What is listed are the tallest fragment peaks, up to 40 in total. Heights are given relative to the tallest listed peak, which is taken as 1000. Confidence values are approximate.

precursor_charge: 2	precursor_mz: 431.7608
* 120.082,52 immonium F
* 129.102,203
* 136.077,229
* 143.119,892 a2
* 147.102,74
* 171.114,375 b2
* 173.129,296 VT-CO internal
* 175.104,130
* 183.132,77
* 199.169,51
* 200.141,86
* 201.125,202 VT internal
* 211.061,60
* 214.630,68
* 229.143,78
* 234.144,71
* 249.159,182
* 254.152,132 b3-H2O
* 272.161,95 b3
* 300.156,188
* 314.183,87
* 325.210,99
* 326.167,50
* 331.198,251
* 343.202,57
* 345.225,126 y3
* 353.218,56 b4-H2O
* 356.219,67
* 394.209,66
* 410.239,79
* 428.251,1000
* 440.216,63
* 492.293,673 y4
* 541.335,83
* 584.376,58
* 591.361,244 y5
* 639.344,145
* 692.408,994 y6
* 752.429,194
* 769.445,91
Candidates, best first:
  AVTVFGIR (probable, 95%)
Modified residues: none | Precursor error: -0.2 ppm | Matched intensity: 52% | Bond coverage: 4 of 7 | Measured neutral mass: 861.507 Da | Residues the ladder does not order: A1-V2, G6-R8

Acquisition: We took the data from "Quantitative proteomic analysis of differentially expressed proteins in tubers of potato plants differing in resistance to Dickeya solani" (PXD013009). The sample material stems from Solanum tuberosum. Experimental condition: material: tuber tissue. Proteins were subjected to digestion with trypsin. The instrument used was Q Exactive.